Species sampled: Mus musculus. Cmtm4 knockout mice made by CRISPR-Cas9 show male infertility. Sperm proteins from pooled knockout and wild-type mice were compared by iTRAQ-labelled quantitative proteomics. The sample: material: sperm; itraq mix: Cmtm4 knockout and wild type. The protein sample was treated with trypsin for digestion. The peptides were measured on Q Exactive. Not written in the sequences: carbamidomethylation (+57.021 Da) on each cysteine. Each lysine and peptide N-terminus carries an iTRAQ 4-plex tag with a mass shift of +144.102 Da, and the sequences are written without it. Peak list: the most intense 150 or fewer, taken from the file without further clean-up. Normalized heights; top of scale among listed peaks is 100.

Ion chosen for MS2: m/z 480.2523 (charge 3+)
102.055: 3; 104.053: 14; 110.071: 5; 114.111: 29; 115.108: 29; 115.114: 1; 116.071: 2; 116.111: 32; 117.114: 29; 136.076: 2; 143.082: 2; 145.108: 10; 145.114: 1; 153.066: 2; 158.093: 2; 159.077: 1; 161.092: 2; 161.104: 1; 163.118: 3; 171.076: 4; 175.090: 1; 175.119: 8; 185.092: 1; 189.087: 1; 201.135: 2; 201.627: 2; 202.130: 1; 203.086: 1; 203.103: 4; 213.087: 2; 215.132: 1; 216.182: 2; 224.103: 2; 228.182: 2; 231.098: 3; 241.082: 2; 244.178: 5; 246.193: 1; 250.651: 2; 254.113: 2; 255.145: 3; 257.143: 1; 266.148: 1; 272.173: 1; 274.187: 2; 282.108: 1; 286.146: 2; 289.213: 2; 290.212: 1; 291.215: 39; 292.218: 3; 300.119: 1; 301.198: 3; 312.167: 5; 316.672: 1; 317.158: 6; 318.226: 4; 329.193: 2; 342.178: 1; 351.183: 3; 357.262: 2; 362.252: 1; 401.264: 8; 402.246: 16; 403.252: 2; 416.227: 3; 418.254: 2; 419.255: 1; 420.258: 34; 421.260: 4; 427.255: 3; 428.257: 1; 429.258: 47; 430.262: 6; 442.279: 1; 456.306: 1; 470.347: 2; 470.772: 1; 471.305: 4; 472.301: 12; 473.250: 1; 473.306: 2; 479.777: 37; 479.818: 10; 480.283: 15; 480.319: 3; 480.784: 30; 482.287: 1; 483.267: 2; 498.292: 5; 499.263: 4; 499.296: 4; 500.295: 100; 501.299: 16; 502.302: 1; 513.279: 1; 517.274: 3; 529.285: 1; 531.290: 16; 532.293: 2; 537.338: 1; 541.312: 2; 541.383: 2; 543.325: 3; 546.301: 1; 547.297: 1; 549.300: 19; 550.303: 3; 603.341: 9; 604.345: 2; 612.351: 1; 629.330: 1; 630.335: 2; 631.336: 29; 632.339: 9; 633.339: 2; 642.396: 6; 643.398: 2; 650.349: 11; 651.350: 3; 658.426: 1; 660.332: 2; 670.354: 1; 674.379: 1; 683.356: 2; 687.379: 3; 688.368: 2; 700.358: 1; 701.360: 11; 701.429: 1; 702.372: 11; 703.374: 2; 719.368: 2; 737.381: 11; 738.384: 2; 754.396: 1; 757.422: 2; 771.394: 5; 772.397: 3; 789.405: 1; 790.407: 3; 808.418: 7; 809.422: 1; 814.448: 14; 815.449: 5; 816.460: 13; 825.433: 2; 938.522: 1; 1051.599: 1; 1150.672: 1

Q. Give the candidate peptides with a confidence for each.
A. VGQAMASTEEK
Probability: 99%

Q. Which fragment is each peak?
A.
* 102.055 = imm. E
* 104.053 = imm. M
* 114.111 = reporter
* 115.108 = reporter
* 115.114 = reporter
* 116.111 = reporter
* 117.114 = reporter
* 145.108 = tag ion
* 159.077 = int(AS)
* 161.092 = int(ST-CO)
* 171.076 = int(ST-H2O)
* 175.090 = int(AM-CO)
* 189.087 = int(ST)
* 201.627 = y2-H2O^2
* 203.086 = int(AM)
* 203.103 = int(TE-CO)
* 213.087 = int(TE-H2O)
* 216.182 = a1
* 231.098 = int(TE)
* 244.178 = b1
* 266.148 = y3-H2O^2
* 274.187 = y1-NH3
* 291.215 = y1
* 292.218 = y1 M+1
* 301.198 = b2
* 316.672 = y4-H2O^2
* 401.264 = a3
* 402.246 = y2-H2O
* 403.252 = y2-H2O M+1
* 420.258 = y2
* 421.260 = y2 M+1
* 429.258 = b3
* 430.262 = b3 M+1
* 472.301 = a4
* 473.306 = a4 M+1
* 482.287 = b4-H2O
* 483.267 = b4-NH3
* 500.295 = b4
* 501.299 = b4 M+1
* 502.302 = b4 M+2
* 531.290 = y3-H2O
* 532.293 = y3-H2O M+1
* 549.300 = y3
* 550.303 = y3 M+1
* 603.341 = a5
* 604.345 = a5 M+1
* 631.336 = b5
* 632.339 = y4-H2O
* 633.339 = y4-H2O M+1
* 650.349 = y4
* 651.350 = y4 M+1
* 674.379 = a6
* 702.372 = b6
* 703.374 = b6 M+1
* 719.368 = y5-H2O
* 737.381 = y5
* 738.384 = y5 M+1
* 771.394 = b7-H2O
* 772.397 = b7-H2O M+1
* 789.405 = b7
* 790.407 = y6-H2O
* 808.418 = y6
* 809.422 = y6 M+1